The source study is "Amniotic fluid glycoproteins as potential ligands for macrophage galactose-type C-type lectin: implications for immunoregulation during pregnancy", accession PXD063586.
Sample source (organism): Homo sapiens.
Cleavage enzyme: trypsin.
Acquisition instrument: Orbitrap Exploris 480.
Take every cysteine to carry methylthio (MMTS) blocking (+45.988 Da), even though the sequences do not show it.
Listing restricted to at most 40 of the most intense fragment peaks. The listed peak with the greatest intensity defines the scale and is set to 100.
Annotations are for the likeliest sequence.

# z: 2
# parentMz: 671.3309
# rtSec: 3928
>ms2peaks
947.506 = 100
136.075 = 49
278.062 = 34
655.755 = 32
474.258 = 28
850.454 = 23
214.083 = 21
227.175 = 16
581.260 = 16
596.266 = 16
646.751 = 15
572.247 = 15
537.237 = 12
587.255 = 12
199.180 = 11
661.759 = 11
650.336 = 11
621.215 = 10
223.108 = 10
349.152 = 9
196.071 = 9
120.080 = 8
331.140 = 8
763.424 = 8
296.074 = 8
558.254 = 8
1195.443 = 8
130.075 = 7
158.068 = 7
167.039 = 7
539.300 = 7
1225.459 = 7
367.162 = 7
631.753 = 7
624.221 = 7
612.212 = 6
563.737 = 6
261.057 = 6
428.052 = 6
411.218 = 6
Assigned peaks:
947.506,y8
136.075,imm(Y)
278.062,internal QC
474.258,y8++
850.454,y7
214.083,b3-H2O
227.175,internal LL
199.180,internal LL-CO
650.336,y5
763.424,y6
Possible identities:
  GSSYPSLLQCLK: 0.90
Modified residues: only the fixed ones; Backbone bonds with an ion: 4 of 11; Protein's organism: Sus scrofa; Stretches of unproven order: G1-Y4, L8-K12